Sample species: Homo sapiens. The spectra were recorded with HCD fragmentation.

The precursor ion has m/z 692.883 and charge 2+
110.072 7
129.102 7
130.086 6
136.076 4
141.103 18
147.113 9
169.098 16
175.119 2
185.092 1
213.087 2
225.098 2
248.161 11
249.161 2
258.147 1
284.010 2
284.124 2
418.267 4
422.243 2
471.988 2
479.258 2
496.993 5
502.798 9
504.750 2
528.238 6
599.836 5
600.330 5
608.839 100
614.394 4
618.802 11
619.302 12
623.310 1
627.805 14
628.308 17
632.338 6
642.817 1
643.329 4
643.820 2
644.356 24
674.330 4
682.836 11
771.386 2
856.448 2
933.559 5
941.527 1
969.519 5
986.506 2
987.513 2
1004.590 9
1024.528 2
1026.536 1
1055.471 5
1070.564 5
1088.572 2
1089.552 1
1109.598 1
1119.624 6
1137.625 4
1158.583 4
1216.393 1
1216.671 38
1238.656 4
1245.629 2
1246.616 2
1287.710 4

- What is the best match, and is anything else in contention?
  PAPDAYRPVGLTK
Confidence in the match: near certain, 99%

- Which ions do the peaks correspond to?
  y11(2+) = 608.839, y11 = 1216.671, y12(2+) = 644.356, a2 = 141.103, b2 = 169.098, y2 = 248.161, y1 = 147.113, y9(2+) = 502.798, y9 = 1004.590, y1-H2O = 129.102, y10 = 1119.624, y1-NH3 = 130.086, y11-NH3(2+) = 600.330, y11-H2O(2+) = 599.836, y8 = 933.559, y12 = 1287.710, b12 = 1238.656, y6 = 614.394, y4 = 418.267, Y immonium = 136.076, internal PD = 213.087, internal APD = 284.124, b10 = 1024.528, b7 = 771.386, internal PD-CO = 185.092

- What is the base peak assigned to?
  m/z 608.839 is labelled y11(2+), which refers to the last 11 residues (PDAYRPVGLTK), charge 2+.

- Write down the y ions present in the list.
  y1, y2, y4, y6, y8, y9, y10, y11 and y12.

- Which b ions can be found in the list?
  b2, b7, b10 and b12.

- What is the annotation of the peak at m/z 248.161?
  m/z 248.161: y2, the last 2 residues (TK), charge 1+.